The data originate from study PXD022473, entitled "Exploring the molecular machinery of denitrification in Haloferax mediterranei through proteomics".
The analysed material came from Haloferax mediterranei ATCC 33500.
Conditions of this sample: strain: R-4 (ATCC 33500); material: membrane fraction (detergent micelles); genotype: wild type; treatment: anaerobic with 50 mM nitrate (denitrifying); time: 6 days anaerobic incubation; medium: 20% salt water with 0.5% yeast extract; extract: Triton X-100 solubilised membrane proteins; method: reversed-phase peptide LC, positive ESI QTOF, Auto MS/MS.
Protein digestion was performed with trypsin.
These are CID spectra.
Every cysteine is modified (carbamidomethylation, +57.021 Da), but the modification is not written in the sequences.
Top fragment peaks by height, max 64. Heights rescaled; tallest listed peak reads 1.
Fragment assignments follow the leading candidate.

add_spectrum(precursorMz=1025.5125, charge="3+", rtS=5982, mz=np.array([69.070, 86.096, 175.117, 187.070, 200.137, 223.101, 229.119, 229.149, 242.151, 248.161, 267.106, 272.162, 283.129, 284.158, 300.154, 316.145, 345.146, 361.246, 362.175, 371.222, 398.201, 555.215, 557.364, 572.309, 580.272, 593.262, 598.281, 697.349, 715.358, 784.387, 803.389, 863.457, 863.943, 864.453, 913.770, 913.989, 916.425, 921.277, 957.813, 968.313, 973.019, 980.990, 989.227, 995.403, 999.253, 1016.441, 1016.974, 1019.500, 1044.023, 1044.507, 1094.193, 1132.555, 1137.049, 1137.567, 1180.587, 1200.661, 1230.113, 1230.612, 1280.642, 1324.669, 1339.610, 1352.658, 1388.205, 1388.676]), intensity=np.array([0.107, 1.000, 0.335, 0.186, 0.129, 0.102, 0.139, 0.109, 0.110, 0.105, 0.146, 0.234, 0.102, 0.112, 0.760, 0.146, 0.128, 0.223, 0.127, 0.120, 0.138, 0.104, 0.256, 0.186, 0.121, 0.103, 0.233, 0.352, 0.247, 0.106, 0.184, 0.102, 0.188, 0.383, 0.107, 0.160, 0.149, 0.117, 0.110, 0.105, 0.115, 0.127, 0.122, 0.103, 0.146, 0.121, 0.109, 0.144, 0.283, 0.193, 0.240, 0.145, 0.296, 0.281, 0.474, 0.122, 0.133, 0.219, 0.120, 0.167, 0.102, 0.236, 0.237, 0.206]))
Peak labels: 86.096 immonium L/I, 187.070 b2, 229.119 int(VE), 242.151 int(IAG), 248.161 y2, 267.106 int(EH), 272.162 a3, 300.154 b3, 361.246 y3, 557.364 y5, 598.281 b7-H2O, 697.349 b8-H2O, 715.358 b8, 784.387 b9-H2O, 863.457 y15^2, 913.989 y16^2, 1019.500 parent-H2O^3, 1044.023 y18^2, 1180.587 y21^2, 1230.113 y22^2, 1230.612 y22^2 isotope, 1280.642 y23^2, 1352.658 y25^2, 1388.205 y26^2
Suggested sequence: DAIAGSTVSSVEMTPFESIEHISEPVITK, 90%
PTMs: none | Theoretical neutral mass: 3073.5165 Da | Matched intensity: 50% | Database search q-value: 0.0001 | Source protein: Elongation factor 2 (tef2, I3R1H0) | Residues: 365-393 | Order taken from the database: D1-A2, G5-S6, S9-V11, E12-M13, P15-E24, P25-V26, T28-K29